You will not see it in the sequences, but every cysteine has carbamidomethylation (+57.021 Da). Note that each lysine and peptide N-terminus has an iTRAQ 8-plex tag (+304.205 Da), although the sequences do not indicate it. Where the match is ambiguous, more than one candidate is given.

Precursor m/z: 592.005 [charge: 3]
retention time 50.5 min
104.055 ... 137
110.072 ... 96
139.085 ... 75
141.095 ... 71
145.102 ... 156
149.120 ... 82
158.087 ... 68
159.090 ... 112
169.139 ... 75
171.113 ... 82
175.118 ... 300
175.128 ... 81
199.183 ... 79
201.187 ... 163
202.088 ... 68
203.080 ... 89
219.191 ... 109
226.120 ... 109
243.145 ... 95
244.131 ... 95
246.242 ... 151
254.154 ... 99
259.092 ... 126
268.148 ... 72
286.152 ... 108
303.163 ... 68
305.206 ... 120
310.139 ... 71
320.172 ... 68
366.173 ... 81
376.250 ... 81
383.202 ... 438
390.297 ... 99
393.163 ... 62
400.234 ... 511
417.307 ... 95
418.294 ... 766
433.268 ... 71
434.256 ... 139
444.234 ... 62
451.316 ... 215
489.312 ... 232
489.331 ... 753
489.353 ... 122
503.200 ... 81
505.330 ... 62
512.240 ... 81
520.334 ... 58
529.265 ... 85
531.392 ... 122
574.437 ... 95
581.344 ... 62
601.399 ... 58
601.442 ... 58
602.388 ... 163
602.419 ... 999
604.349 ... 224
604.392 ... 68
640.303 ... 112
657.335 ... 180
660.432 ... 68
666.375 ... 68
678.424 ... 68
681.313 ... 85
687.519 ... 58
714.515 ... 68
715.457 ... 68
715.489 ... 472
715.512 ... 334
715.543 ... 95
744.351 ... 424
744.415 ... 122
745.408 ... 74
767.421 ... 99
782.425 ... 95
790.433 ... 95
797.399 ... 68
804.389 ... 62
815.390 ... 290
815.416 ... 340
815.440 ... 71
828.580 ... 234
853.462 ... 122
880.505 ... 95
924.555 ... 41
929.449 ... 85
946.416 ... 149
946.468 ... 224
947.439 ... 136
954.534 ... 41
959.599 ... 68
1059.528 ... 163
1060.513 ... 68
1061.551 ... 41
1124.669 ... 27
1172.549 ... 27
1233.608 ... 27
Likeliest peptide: IALLLMASQEPQR [secure]
Mods: only the fixed ones
Formula: C71[13C]7H136N21[15N]O22S
Calculated monoisotopic mass: 1773.0125 Da
Explained intensity: 45%
Backbone bonds with an ion: 11 of 12
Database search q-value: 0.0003
From protein: von Willebrand factor (VWF, A0ABI7ZWC1)
Taxon: Felis catus
Measured neutral mass: 1772.993 Da
Residues the ladder does not order: P11-Q12
Peak identities:
ion	m/z
imm M	104.055
y1	175.118
y2-NH3	286.152
y3-NH3	383.202
a1	390.297
y3	400.234
b1	418.294
b2	489.331
y4-NH3	512.240
y4	529.265
b3	602.419
y5-NH3	640.303
y5	657.335
b4	715.512
y6	744.351
y7-H2O	797.399
y7	815.390
b5	828.580
y8	946.416
y9	1059.528

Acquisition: Organism: Felis catus. Experimental condition: time: 7 days post-infection. The proteins had been digested by trypsin. Instrument for these spectra: TripleTOF 5600.